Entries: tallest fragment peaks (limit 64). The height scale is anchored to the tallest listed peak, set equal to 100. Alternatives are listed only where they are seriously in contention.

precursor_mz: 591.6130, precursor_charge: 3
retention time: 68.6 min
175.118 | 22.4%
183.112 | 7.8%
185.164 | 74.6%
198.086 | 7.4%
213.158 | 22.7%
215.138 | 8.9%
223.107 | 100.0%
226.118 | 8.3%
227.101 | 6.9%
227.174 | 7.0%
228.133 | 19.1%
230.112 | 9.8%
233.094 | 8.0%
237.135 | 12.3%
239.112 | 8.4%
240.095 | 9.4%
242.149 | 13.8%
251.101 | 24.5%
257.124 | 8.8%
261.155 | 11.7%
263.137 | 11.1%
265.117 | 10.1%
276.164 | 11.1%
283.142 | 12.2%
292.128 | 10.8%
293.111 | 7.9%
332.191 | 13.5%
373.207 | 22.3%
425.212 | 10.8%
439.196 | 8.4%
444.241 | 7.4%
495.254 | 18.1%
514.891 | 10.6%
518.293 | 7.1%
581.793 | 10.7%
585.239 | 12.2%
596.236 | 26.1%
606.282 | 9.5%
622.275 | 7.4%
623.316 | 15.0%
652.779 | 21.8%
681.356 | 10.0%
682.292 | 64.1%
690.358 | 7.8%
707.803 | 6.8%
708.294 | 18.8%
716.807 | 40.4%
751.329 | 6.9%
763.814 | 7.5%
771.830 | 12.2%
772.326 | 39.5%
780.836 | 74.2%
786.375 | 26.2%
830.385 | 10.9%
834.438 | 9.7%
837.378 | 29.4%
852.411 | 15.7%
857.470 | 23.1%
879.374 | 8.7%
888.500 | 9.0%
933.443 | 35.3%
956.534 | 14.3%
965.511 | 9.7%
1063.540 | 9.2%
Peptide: VLQQLTEQEPC(+57.02)YSR and a sodium ion in place of a proton (+21.982 Da), position not fixed by the fragments (probable, 90%)
Observed mass: 1771.817 Da
Marked peaks:
mz,ion
175.118,y1
185.164,a2
213.158,b2
215.138,int. LT
223.107,int. YS-CO
227.101,int. EP
242.149,int. LQ
251.101,int. YS
257.124,int. QQ
425.212,y3
585.239,y4
596.236,y9^2
652.779,y10^2
682.292,y5
707.803,y11-H2O^2
708.294,y11-NH3^2
716.807,y11^2
771.830,y12-H2O^2
772.326,y12-NH3^2
780.836,y12^2
837.378,y13^2

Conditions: Protease for the digest: trypsin. Fragmentation was carried out by HCD, with Q Exactive as the instrument.